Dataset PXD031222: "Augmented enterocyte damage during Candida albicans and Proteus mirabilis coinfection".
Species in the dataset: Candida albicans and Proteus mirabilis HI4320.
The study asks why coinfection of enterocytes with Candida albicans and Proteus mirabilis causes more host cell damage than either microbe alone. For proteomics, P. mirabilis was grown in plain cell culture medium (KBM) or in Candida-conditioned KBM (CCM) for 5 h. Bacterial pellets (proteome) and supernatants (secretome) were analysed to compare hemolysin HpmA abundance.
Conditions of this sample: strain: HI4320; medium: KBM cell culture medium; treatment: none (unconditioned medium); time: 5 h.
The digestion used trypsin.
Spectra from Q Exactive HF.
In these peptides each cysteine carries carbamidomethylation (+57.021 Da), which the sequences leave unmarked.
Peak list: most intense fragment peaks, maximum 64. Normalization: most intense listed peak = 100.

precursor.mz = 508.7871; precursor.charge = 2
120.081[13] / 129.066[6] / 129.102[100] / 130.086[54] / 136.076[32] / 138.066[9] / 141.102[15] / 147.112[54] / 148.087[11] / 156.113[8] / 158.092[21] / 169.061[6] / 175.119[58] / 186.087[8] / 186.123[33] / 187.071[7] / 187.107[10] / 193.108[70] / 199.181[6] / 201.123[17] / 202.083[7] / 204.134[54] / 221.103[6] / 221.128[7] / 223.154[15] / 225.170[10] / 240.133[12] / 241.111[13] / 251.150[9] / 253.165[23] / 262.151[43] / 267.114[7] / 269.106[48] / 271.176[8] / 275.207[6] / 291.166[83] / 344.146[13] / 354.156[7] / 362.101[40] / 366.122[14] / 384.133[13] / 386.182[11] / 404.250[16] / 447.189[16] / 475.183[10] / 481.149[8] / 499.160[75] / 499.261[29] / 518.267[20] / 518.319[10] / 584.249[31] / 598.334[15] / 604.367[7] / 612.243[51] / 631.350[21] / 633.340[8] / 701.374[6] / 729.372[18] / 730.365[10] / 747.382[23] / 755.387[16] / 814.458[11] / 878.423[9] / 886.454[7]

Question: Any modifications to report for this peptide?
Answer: No, none.

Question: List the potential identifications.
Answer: LRNDVMLR (prob. 99%)

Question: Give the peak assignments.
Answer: 158.09 (y1-NH3); 175.12 (y1); 251.15 (y4-NH3++); 253.17 (b2-NH3); 271.18 (y2-NH3); 499.26 (b4); 518.32 (y4); 598.33 (b5); 633.34 (y5); 701.37 (a6); 729.37 (b6); 730.37 (y6-NH3); 747.38 (y6); 886.45 (y7-NH3)
Another precursor seems to contribute: HMDDIISGK (2+), giving 147.11 (y1); 204.13 (y2); 269.11 (b2); 291.17 (y3); 384.13 (b3); 404.25 (y4); 499.16 (b4); 612.24 (b5)